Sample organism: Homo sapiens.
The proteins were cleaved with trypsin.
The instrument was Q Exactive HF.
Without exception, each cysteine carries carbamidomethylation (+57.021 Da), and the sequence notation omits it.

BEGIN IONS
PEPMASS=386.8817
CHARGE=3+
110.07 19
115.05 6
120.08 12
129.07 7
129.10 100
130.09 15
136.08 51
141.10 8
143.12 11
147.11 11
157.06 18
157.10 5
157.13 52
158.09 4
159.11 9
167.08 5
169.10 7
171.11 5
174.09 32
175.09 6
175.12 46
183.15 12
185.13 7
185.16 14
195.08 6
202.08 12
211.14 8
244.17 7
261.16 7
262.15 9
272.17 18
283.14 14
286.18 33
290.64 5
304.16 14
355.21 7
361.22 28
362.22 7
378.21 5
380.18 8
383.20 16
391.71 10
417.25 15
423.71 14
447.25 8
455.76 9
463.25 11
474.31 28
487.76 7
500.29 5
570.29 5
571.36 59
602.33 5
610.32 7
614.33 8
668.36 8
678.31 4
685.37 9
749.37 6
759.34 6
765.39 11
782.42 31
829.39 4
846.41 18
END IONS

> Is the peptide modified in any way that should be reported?
Yes. Reportable: oxidation on M7.

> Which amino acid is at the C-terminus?
Arginine, R.

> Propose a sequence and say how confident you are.
ALKPANM[Oxidation]LER (confidence 0.99)

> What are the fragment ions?
157.13 -> a2 | 158.09 -> y1-NH3 | 175.12 -> y1 | 185.13 -> b2 | 304.16 -> y2 | 391.71 -> y7-CH4SO²⁺ | 417.25 -> y3 | 423.71 -> y7²⁺ | 455.76 -> y8-CH4SO²⁺ | 487.76 -> y8²⁺ | 500.29 -> y4-CH4SO | 614.33 -> y5-CH4SO | 685.37 -> y6-CH4SO | 749.37 -> y6 | 782.42 -> y7-CH4SO | 829.39 -> y7-NH3 | 846.41 -> y7

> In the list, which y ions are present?
y1, y2, y3, y6, y7 and y8.